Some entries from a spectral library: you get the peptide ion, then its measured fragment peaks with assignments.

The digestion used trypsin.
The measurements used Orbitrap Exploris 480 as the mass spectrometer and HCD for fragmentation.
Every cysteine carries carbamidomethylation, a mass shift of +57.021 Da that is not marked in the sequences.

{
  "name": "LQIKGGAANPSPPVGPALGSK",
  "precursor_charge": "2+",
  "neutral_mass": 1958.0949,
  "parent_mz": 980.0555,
  "peaks": [[102.507, 4], [108.887, 4], [108.898, 18], [108.953, 18], [129.102, 15, "y1-H2O"], [131.118, 4], [225.122, 4, "b2-NH3"], [234.145, 5, "y2"], [242.152, 52, "b2"], [242.188, 19, "internal IK"], [291.166, 19, "y3"], [355.234, 18, "b3"], [373.209, 4], [385.221, 6], [404.250, 10, "y4"], [482.237, 4], [483.332, 4, "b4"], [486.267, 7], [498.302, 6], [499.256, 4], [540.352, 7, "b5"], [572.340, 16, "y6"], [595.320, 4], [597.370, 5, "b6"], [612.351, 6], [629.362, 41, "y7"], [668.411, 13, "b7"], [683.346, 4], [739.447, 17, "b8"], [794.438, 4], [796.429, 4], [802.942, 33, "y18^2"], [825.482, 13, "y9"], [835.483, 4, "b9-H2O"], [836.464, 12, "b9-NH3"], [853.489, 46, "b9"], [859.483, 29, "y19^2"], [915.505, 9], [916.471, 6], [922.535, 100, "y10"], [950.547, 4, "b10"], [961.491, 4], [962.517, 10], [971.052, 17, "precursor-H2O^2"], [971.549, 24, "precursor-NH3^2"], [1009.575, 10, "y11"], [1019.568, 6, "b11-H2O"], [1020.552, 8, "b11-NH3"], [1037.574, 41, "b11"], [1088.606, 4, "y12-H2O"], [1106.620, 86, "y12"], [1220.663, 27, "y13"], [1291.697, 20, "y14"], [1330.751, 20, "b14"], [1362.736, 7, "y15"], [1363.721, 4], [1387.769, 8, "b15"], [1419.759, 13, "y16"], [1476.780, 48, "y17"], [1555.863, 5, "b17"], [1604.868, 10, "y18"], [1668.946, 6, "b18"], [1669.926, 5], [1717.987, 5]]
}
Conf.: 99%

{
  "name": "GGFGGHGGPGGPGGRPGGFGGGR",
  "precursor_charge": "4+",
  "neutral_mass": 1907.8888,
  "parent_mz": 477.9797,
  "peaks": [[101.071, 7], [110.071, 22, "imm H"], [115.050, 8, "b2"], [120.081, 100, "imm F"], [127.087, 7], [129.102, 61], [130.087, 7], [136.076, 10], [143.118, 48], [147.113, 17], [171.113, 27], [175.119, 12, "y1"], [177.102, 8], [185.165, 12], [212.102, 6, "internal GGP"], [213.160, 7], [222.656, 20], [252.109, 7, "internal GGH"], [337.700, 7], [357.853, 39, "y12^3"], [383.854, 8], [410.519, 9], [414.273, 11], [428.215, 12, "y15^3"], [457.243, 7], [474.263, 18], [474.511, 14], [487.749, 51, "y11^2"], [509.277, 8], [511.919, 12, "y18^3"], [526.755, 7], [533.240, 12], [536.276, 39, "y12^2"], [544.263, 7], [549.933, 30, "y20^3"], [551.961, 8], [558.773, 7], [564.785, 13, "y13^2"], [575.279, 42], [580.312, 7], [581.314, 10], [593.297, 23, "y14^2"], [594.293, 7], [598.956, 11, "y21^3"], [607.298, 13, "y7"], [623.791, 9], [628.819, 13], [632.301, 34], [641.823, 10, "y15^2"], [651.813, 7, "b16^2"], [660.817, 44], [670.333, 12, "y16^2"], [698.846, 26, "y17^2"], [704.348, 11, "y8"], [726.362, 8], [728.378, 6], [729.386, 8], [738.338, 17], [742.337, 12], [837.408, 6], [838.364, 10, "b11"], [951.449, 11], [988.443, 7], [1052.499, 6]]
}
Conf.: 99%